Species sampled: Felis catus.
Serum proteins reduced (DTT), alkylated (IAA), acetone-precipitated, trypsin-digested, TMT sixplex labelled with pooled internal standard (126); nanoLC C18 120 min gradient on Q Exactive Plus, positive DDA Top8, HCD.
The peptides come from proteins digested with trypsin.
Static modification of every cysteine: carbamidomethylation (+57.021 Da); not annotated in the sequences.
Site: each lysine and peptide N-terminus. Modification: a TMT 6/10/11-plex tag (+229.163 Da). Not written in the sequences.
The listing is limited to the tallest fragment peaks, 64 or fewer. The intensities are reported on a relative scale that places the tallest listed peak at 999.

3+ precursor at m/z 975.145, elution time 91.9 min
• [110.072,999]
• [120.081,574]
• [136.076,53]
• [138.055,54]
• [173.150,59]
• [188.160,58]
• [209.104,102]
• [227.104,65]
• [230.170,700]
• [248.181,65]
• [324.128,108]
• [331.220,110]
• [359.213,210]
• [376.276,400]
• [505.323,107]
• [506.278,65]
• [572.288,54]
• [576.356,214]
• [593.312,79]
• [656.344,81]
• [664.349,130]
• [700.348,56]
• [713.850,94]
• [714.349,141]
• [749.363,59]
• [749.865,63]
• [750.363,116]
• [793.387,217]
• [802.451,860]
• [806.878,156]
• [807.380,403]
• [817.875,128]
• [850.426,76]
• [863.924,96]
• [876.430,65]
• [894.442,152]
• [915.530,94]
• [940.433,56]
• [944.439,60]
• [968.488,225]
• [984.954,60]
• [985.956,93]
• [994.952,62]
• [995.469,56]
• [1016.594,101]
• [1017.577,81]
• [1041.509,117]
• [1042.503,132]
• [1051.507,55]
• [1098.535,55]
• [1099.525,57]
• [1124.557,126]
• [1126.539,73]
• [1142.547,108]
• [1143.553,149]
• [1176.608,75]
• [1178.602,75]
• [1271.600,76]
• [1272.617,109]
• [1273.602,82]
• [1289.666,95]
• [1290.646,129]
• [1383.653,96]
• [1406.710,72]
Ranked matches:
#1 EFSAETFTFHADLCTLPEAEK + a sodium ion in place of a proton (+21.982 Da) (site open) (good)
Observed mass: 2922.413 Da
What each peak is: 376.276 y1; 505.323 y2; 576.356 y3; 802.451 y5; 915.530 y6; 1016.594 y7; 1176.608 y8; 359.213 b1; 506.278 b2; 593.312 b3; 664.349 b4; 793.387 b5; 894.442 b6; 1041.509 b7; 1142.547 b8; 713.850 b10++; 749.363 b11++; 817.875 b12++; 876.430 b6-H2O; 1124.557 b8-H2O; 1271.600 b9-H2O; 331.220 a1; 209.104 internal HA; 227.104 internal PE; 110.072 immonium H; 120.081 immonium F; 230.170 tag ion; 714.349 b10++ M+1; 749.865 b11++ M+1; 1143.553 b8 M+1